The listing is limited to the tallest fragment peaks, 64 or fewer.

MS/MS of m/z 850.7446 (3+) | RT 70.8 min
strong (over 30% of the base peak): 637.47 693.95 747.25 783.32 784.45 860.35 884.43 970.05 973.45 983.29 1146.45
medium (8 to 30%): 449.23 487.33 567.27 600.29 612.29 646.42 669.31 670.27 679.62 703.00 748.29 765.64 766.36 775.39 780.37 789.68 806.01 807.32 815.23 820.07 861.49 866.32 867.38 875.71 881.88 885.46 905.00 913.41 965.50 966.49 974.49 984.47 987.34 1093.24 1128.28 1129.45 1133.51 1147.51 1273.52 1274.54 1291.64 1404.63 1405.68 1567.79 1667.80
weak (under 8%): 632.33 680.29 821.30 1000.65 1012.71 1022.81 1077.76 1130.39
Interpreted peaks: 449.23 is y5; 487.33 is b9++; 567.27 is b10++; 600.29 is b6; 612.29 is y6; 637.47 is b12-H2O++; 646.42 is b12++; 669.31 is y7; 670.27 is y7 isotope; 693.95 is b13-H2O++; 703.00 is b13++; 747.25 is b7; 748.29 is b7 isotope; 766.36 is y8-NH3; 775.39 is b14-H2O++; 780.37 is y15-H2O++; 783.32 is y8; 784.45 is b14++; 789.68 is y15++; 860.35 is b8; 861.49 is b8 isotope; 866.32 is y9-H2O; 867.38 is y9-NH3; 884.43 is y9 or b16++; 965.50 is y10-H2O; 970.05 is b18++; 973.45 is b9; 974.49 is b9 isotope; 983.29 is y10; 984.47 is y10 isotope; 1129.45 is y11-NH3; 1130.39 is y11-NH3 isotope; 1133.51 is b10; 1146.45 is y11; 1147.51 is y11 isotope; 1273.52 is b12-H2O; 1274.54 is b12-H2O isotope; 1291.64 is b12; 1404.63 is b13; 1405.68 is b13 isotope; 1567.79 is b14
Assignment: [+27.9949]-RSAGEAFIIC[+57.0215]GTLYVTNGYSGGTK 50%
Neutral mass: 2549.212 Da

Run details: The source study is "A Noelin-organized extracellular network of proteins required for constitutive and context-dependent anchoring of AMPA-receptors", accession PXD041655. Species in the dataset: Mus musculus and Rattus norvegicus. The sample: method: Orbitrap Elite, nanoLC-MS/MS, CID top-10, positive; genotype: wild type; treatment: affinity purification with anti-His-tag antibody. Digestion enzyme: trypsin. Ion dissociation was performed by CID. Fragment masses are of low resolution, good to about 0.5 m/z.